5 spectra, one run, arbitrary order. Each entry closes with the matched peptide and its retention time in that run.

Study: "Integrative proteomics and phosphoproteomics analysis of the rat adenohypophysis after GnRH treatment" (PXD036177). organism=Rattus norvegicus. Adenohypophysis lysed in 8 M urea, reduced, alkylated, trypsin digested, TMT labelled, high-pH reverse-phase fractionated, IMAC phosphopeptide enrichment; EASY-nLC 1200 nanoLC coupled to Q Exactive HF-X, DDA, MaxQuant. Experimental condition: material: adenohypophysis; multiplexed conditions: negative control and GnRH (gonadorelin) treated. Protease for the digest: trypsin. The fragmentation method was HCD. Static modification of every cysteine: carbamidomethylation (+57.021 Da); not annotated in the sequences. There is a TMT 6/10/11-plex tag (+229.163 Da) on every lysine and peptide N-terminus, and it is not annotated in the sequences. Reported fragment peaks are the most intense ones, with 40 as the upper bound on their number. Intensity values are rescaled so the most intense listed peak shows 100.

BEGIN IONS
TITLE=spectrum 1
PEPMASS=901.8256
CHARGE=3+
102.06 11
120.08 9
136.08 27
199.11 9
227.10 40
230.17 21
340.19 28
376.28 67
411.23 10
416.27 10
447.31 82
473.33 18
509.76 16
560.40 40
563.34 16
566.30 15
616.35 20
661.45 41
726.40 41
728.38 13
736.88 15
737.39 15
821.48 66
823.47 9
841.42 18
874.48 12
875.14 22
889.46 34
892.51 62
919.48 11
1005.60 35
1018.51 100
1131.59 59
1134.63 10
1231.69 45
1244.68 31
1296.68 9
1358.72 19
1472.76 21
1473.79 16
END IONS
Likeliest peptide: SVFYYEILNNPELACTLAK (99%)
Ions assigned:
- 102.06: immonium E
- 120.08: immonium F
- 136.08: immonium Y
- 199.11: int PE-CO
- 227.10: int PE
- 230.17: intact tag
- 340.19: int PEL
- 376.28: y1
- 411.23: int PELA
- 416.27: b2
- 447.31: y2
- 560.40: y3
- 563.34: b3
- 616.35: y9^2+
- 661.45: y4
- 726.40: b4
- 821.48: y5
- 889.46: b5
- 892.51: y6
- 1005.60: y7
- 1018.51: b6
- 1131.59: b7
- 1134.63: y8
- 1231.69: y9
- 1244.68: b8
- 1358.72: b9
- 1472.76: b10
Elution time: 53.4 minutes

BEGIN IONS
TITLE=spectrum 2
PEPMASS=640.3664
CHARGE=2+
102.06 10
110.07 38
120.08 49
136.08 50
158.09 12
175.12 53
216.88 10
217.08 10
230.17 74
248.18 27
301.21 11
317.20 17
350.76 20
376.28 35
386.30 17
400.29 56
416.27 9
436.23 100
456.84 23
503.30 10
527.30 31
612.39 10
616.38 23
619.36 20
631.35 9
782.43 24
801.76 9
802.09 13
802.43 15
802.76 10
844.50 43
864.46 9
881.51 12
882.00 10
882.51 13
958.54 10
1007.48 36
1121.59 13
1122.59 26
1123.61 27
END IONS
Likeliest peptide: SVSLLDGGFR (99%)
Ions assigned:
- 120.08: immonium F
- 158.09: y1-NH3
- 175.12: y1
- 230.17: intact tag
- 317.20: b1
- 416.27: b2
- 436.23: y4
- 503.30: b3
- 616.38: b4
- 844.50: b6
- 864.46: y8
- 958.54: b8
Elution time: 42.8 minutes

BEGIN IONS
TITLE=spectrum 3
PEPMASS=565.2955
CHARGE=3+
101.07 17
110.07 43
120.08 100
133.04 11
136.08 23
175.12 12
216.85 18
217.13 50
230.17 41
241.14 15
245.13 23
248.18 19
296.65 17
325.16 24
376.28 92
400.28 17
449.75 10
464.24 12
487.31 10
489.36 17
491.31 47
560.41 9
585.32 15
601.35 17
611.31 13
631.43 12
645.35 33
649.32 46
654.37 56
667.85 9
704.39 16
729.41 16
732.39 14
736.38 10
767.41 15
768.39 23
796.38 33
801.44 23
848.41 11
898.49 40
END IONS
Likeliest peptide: SM[Oxidation]QGFPFYDK (99%)
Ions assigned:
- 101.07: immonium Q
- 120.08: immonium F
- 136.08: immonium Y
- 217.13: int FP-CO
- 230.17: intact tag
- 245.13: int FP
- 376.28: y1
- 449.75: y5^2+
- 464.24: b2
- 491.31: y2
- 585.32: b4-CH4SO
- 649.32: b4
- 654.37: y3
- 732.39: b5-CH4SO
- 768.39: a5
- 796.38: b5
- 801.44: y4
- 898.49: y5
Elution time: 42.4 minutes

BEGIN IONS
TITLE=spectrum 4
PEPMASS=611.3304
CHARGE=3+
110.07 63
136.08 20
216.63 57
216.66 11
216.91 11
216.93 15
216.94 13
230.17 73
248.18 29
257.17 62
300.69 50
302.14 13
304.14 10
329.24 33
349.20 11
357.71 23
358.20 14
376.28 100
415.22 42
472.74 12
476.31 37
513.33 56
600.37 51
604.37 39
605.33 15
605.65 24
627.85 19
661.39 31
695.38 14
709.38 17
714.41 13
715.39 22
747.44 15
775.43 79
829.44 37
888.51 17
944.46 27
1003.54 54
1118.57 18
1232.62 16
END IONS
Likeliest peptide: VFQGNLDN[Deamidated]NSHK (85%); else VFQGNLDNN[Deamidated]SHK (15%)
Positional isomers that this scan does not fully resolve.
Ions assigned for the first candidate:
- 110.07: immonium H
- 230.17: intact tag
- 257.17: y2^2+
- 300.69: y3^2+
- 329.24: b1
- 349.20: y4-NH3^2+
- 357.71: y4^2+
- 376.28: y1
- 415.22: y5^2+
- 472.74: y6^2+
- 476.31: b2
- 513.33: y2
- 600.37: y3
- 604.37: b3
- 605.33: precursor-H2O^3+
- 605.65: precursor-NH3^3+
- 661.39: b4
- 714.41: y4
- 747.44: a5
- 775.43: b5
- 829.44: y5
- 888.51: b6
- 944.46: y6
- 1003.54: b7
- 1118.57: b8
- 1232.62: b9
Elution time: 28.8 minutes

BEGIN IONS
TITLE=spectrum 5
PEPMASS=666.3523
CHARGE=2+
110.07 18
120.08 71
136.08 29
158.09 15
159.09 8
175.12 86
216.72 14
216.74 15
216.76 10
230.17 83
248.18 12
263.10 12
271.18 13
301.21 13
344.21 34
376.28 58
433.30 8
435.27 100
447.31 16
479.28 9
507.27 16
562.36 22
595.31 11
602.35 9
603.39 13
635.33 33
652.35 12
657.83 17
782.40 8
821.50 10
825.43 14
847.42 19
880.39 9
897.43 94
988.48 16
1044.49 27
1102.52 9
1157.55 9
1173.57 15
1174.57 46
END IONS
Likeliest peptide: NYQFDFLR (99%)
Ions assigned:
- 120.08: immonium F
- 136.08: immonium Y
- 158.09: y1-NH3
- 175.12: y1
- 230.17: intact tag
- 263.10: int FD
- 271.18: y2-NH3
- 344.21: b1
- 435.27: y3
- 479.28: a2
- 507.27: b2
- 635.33: b3
- 657.83: precursor-NH3^2+
- 782.40: b4
- 825.43: y6
- 880.39: b5-NH3
- 897.43: b5
- 988.48: y7
- 1044.49: b6
Elution time: 45.7 minutes